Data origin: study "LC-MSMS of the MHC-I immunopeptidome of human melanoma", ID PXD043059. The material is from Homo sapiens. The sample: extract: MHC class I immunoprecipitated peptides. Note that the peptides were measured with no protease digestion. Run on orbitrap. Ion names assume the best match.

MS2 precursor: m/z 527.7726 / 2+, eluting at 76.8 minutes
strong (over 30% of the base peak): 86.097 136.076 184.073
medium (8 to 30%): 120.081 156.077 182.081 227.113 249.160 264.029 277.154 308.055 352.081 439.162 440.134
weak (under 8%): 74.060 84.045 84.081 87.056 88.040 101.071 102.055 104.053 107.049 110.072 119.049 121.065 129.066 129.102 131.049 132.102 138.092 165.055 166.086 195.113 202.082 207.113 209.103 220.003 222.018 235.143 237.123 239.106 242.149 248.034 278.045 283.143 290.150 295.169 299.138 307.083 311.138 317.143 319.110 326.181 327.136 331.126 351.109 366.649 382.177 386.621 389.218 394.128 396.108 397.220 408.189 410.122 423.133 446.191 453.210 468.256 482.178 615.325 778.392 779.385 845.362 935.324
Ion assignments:
86.097  Imm-L/I
110.072  Imm-H
120.081  Imm-F
136.076  Imm-Y
156.077  y1
209.103  y2-H2O
227.113  y2
242.149  AAV internal
249.160  a2
277.154  b2
290.150  FAA internal
326.181  y3
382.177  YFA internal
389.218  FAAV internal
397.220  y4
453.210  YFAA internal
468.256  y5
615.325  y6
778.392  y7
Plausible peptides:
- IYYFAAVAH	high
Modified residues: none | Molecular formula: C53H71N11O12 | Calculated mass: 1053.5284 Da | Precursor error: +2.2 ppm | Backbone bonds with an ion: 7 of 8 | Species: Homo sapiens